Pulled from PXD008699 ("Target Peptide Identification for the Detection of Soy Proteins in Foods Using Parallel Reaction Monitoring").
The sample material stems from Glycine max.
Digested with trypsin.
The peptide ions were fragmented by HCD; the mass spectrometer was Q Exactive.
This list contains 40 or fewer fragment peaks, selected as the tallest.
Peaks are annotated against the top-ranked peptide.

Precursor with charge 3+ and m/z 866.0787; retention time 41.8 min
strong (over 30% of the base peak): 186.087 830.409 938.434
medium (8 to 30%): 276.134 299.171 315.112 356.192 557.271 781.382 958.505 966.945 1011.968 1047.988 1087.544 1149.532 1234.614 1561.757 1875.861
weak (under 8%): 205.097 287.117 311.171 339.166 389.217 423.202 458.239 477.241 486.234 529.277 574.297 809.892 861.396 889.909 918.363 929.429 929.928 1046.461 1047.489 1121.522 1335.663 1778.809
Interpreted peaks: y4 477.24, y7 +PQQ 830.41, y8 +K 958.51, y9 +E 1087.54, y10 +F 1234.61, y11 +T 1335.66, y13 +PE 1561.76, y13++ 781.38, y14++ +C(cam) 861.40, y15 +G 1778.81, y15++ 889.91, y16 +P 1875.86, y16++ 938.43, y17++ +F 1011.97, y18++ +A 1047.49, y20++ +GF 1149.53, b2 +(cam)-GA 186.09, b3 +I 299.17, b4 +G 356.19, b6 +FA 574.30, y16-H2O++ 929.43, y16-NH3++ 929.93, int GF 205.10, int GFA 276.13, int PGC(cam) 315.11, int AIGF 389.22, int GFAF 423.20, y18++ iso1 1047.99
Call: (cam)-GAIGFAFPGC(cam)PETFEKPQQQSSR
Assignment confidence: likely, 70%
Other contenders: none of these - unlikely, 30%